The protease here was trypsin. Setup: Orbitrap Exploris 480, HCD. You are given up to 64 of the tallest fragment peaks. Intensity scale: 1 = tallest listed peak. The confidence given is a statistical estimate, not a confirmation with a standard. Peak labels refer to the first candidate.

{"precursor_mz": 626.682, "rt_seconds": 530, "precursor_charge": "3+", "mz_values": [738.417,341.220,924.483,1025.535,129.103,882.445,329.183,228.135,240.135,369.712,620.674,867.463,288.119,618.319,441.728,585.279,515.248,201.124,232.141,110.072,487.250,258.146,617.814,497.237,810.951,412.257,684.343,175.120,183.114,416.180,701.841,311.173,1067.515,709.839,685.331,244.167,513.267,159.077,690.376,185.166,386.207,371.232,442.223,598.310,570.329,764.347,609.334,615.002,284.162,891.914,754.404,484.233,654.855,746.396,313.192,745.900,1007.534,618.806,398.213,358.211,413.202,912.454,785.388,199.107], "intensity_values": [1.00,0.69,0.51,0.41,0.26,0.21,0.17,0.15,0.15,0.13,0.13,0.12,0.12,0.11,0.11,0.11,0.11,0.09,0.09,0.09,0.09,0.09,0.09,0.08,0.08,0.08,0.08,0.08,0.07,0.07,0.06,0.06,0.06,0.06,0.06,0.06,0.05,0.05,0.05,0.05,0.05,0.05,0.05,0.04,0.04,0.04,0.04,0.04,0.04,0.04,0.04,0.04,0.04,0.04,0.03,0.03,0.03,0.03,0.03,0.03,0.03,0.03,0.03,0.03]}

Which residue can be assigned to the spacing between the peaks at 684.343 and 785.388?
A difference of 101.045 is observed; it matches threonine (T), residue mass 101.048.

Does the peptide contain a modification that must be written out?
None to report.

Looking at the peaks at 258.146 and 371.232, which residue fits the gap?
The spacing of 113.086 matches leucine or isoleucine (L/I), whose residue mass is 113.084.

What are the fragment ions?
y8 = 882.445, b2-H2O = 240.135, p-H2O^3+ = 620.674, y8^2+ = 441.728, y5 = 585.279, y2 = 232.141, imm(H) = 110.072, b2 = 258.146, y9-NH3^2+ = 497.237, y15^2+ = 810.951, y6 = 684.343, y1 = 175.120, y10 = 1067.515, y13^2+ = 690.376, b3 = 371.232, y11^2+ = 598.310, b5 = 570.329, y14^2+ = 754.404, y4 = 484.233, y12^2+ = 654.855, y14-NH3^2+ M+1 = 746.396, y14-NH3^2+ = 745.900, y7 = 785.388

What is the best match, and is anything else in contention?
#1 EKLQALKGQPTVTHDGR (confidence 99%)
Likely also present: AGVTGEPASAAPPK/2 at m/z 626.83, with b3 = 228.135, y2 = 244.167, b4 = 329.183, y3 = 341.220, b5 = 386.207, y4 = 412.257, b6 = 515.248, y8 = 738.417, y9 = 867.463, y10 = 924.483, y11 = 1025.535